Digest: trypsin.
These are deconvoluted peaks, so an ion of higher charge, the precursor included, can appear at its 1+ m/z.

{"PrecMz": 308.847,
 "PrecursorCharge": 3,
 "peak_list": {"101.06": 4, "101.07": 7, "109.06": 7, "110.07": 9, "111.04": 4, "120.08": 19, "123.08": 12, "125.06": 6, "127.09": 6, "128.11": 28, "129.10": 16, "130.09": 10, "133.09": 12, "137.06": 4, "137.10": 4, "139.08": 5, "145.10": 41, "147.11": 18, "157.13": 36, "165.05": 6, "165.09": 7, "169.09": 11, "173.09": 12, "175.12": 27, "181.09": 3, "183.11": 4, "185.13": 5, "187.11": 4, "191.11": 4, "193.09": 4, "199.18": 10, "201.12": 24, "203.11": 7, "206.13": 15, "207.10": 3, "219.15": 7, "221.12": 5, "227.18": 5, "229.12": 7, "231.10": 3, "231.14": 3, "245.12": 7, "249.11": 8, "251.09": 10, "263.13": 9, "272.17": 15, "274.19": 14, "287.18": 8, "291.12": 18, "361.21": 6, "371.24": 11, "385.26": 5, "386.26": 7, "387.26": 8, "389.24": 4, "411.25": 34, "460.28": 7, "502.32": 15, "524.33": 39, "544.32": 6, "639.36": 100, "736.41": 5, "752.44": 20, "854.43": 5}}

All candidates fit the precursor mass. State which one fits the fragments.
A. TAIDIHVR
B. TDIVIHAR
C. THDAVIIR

A, TAIDIHVR. Matches among the b and y ions: 8 for A, 1 for B and 1 for C.

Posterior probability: 0.99
What each peak is: 175.12 is y(1) | 274.19 is y(2) | 411.25 is y(3) | 206.13 is y(3)++ | 524.33 is y(4) | 639.36 is y(5) | 752.44 is y(6) | 173.09 is b(2) | 145.10 is a(2) | 110.07 is Imm-H